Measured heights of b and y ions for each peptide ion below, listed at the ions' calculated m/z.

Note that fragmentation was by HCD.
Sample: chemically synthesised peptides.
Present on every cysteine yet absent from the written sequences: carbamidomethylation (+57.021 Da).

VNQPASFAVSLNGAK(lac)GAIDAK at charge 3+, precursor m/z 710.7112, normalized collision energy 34
• mz 574.320 intens 999 y6
• mz 1016.537 intens 645 y10
• mz 902.494 intens 551 y9
• mz 218.150 intens 541 y2
• mz 774.436 intens 507 y7
• mz 333.177 intens 438 y3
• mz 214.119 intens 411 b2
• mz 147.113 intens 309 y1
• mz 815.405 intens 303 b8
• mz 342.177 intens 295 b3
• mz 1216.653 intens 240 y12
• mz 446.261 intens 225 y4
• mz 744.367 intens 198 b7
• mz 845.473 intens 179 y8
• mz 517.298 intens 134 y5
• mz 510.267 intens 118 b5
• mz 1129.621 intens 100 y11
• mz 387.721 intens 85 y7^2
• mz 1315.722 intens 84 y13
• mz 914.473 intens 81 b9
• mz 597.299 intens 75 b6

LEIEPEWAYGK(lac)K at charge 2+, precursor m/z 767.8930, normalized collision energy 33
• mz 243.134 intens 999 b2
• mz 1050.526 intens 880 y8
• mz 567.314 intens 275 y4
• mz 824.430 intens 254 y6
• mz 525.766 intens 197 y8^2
• mz 404.250 intens 194 y3
• mz 638.351 intens 188 y5
• mz 1179.568 intens 162 y9
• mz 356.218 intens 135 b3
• mz 1292.652 intens 125 y10
• mz 953.473 intens 73 y7
• mz 347.229 intens 65 y2
• mz 147.113 intens 46 y1
• mz 485.261 intens 45 b4
• mz 1421.695 intens 24 y11

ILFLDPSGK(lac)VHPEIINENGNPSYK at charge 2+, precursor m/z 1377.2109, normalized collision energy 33
• mz 494.261 intens 999 y4
• mz 1474.717 intens 840 y13
• mz 227.175 intens 675 b2
• mz 1076.537 intens 642 y19^2
• mz 374.244 intens 387 b3
• mz 1279.704 intens 306 b11
• mz 1611.776 intens 267 y14
• mz 310.176 intens 200 y2
• mz 1135.538 intens 182 y10
• mz 1022.454 intens 159 y9
• mz 397.208 intens 142 y3
• mz 665.325 intens 131 y6
• mz 779.368 intens 126 y7
• mz 1043.577 intens 125 b9
• mz 602.355 intens 95 b5
• mz 806.392 intens 91 y14^2
• mz 908.411 intens 81 y8
• mz 1710.845 intens 71 y15
• mz 147.113 intens 60 y1

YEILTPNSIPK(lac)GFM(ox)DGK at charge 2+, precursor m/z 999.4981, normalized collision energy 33
• mz 967.455 intens 999 y8
• mz 293.113 intens 839 b2
• mz 1378.667 intens 377 y12
• mz 406.197 intens 333 b3
• mz 670.286 intens 164 y6
• mz 1479.715 intens 75 y13
• mz 1080.539 intens 57 y9
• mz 204.134 intens 53 y2
• mz 1167.571 intens 51 y10
• mz 519.281 intens 50 b4
• mz 870.403 intens 45 y7
• mz 466.197 intens 44 y4
• mz 620.329 intens 44 b5
• mz 613.265 intens 30 y5
• mz 319.161 intens 29 y3
• mz 1281.614 intens 25 y11
• mz 147.113 intens 24 y1
• mz 689.837 intens 24 y12^2
• mz 1592.799 intens 19 y14
• mz 918.457 intens 16 b8
• mz 740.361 intens 14 y13^2
• mz 484.231 intens 11 y8^2

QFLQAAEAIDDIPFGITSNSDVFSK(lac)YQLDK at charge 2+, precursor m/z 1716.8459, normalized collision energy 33
• mz 389.218 intens 999 b3
• mz 666.346 intens 969 y5
• mz 953.494 intens 965 y7
• mz 1100.562 intens 787 y8
• mz 276.134 intens 528 b2
• mz 866.462 intens 489 y6
• mz 859.431 intens 465 b8
• mz 588.314 intens 459 b5
• mz 1199.631 intens 449 y9
• mz 375.224 intens 442 y3
• mz 659.351 intens 381 b6
• mz 788.394 intens 295 b7
• mz 1703.812 intens 292 y14
• mz 1602.765 intens 244 y13
• mz 503.282 intens 237 y4
• mz 517.277 intens 223 b4
• mz 1515.733 intens 215 y12
• mz 1873.918 intens 201 y16
• mz 1314.658 intens 178 y10
• mz 972.515 intens 165 b9
• mz 147.113 intens 160 y1